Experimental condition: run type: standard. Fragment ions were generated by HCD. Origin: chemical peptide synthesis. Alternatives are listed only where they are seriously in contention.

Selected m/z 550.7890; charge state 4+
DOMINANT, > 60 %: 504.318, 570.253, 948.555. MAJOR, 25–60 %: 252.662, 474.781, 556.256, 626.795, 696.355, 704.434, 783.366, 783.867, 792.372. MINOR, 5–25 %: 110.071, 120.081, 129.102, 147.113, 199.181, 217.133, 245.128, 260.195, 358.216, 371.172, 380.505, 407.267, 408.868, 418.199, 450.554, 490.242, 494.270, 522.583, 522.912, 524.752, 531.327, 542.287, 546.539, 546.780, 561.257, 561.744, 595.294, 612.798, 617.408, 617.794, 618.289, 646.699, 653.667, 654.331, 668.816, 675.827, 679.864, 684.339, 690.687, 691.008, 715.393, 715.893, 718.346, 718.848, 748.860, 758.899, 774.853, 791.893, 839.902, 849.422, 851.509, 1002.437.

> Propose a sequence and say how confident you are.
LQRDGNSAC(cam)HLPFSLPFLK (firm, 99%)

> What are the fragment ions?
y1 +K: 147.113
y2 +L: 260.195
y3 +F: 407.267
y4 +P: 504.318
y4^2: 252.662
y5 +L: 617.408
y6 +S: 704.434
y7 +F: 851.509
y8 +P: 948.555
y8^2: 474.781
y9^2 +L: 531.327
y11^2 +C(cam)H: 679.864
y12^2 +A: 715.393
y13^2 +S: 758.899
y17^3: 653.667
y18^3 +Q: 696.355
b6: 684.339
b9 +SAC(cam): 1002.437
b10^2 +H: 570.253
b10^3: 380.505
b11^2 +L: 626.795
b11^3: 418.199
b12^3 +P: 450.554
b13^2 +F: 748.860
b14^2 +S: 792.372
y1-H2O: 129.102
b10-NH3^2: 561.744
b11-H2O^2: 617.794
b11-NH3^2: 618.289
b14-H2O^2: 783.366
b14-NH3^2: 783.867
b15-H2O^2: 839.902
prec-NH3^4: 546.539
internal PF-CO: 217.133
internal PF: 245.128
imm H: 110.071
imm F: 120.081
y12^2 13C: 715.893